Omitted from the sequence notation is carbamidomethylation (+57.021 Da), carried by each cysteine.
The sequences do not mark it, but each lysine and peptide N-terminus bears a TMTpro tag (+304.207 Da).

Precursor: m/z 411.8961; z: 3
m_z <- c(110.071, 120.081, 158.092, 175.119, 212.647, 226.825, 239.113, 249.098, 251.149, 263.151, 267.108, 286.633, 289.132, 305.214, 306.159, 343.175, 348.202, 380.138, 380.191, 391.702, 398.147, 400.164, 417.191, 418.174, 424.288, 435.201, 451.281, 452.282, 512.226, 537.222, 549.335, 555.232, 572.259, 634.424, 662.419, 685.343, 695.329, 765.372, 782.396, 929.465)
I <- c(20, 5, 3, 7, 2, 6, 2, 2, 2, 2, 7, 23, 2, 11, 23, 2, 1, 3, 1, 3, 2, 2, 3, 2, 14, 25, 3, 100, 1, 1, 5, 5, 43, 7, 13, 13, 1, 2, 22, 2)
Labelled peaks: H immonium (110.071), F immonium (120.081), y1-NH3 (158.092), y1 (175.119), internal-HE-CO (239.113), internal-HE-H2O (249.098), internal-LH (251.149), internal-HE (267.108), y4 2+ (286.633), y2-NH3 (289.132), cleaved tag (305.214), y2 (306.159), y5 2+ (343.175), internal-PLH (348.202), internal-HEM-H2O (380.138), internal-LHE (380.191), y6 2+ (391.702), internal-HEM (398.147), y3-H2O (417.191), y3-NH3 (418.174), a1 (424.288), y3 (435.201), b1 (452.282), b2 (549.335), y4-NH3 (555.232), y4 (572.259), a3 (634.424), b3 (662.419), y5 (685.343), y6-NH3 (765.372), y6 (782.396)
Rank 1: FPLHEMR
Est. probability: 99%
Formula: C50[13C]7H89N13[15N]2O13S
Calculated mass: 1232.6661 Da
Explained intensity: 95%
Bonds covered: 6 of 6
Neutral mass: 1232.666 Da
Order not fixed by the main ion series: none

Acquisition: The digest was prepared with trypsin. Mass spectrometer used: Orbitrap Fusion Lumos.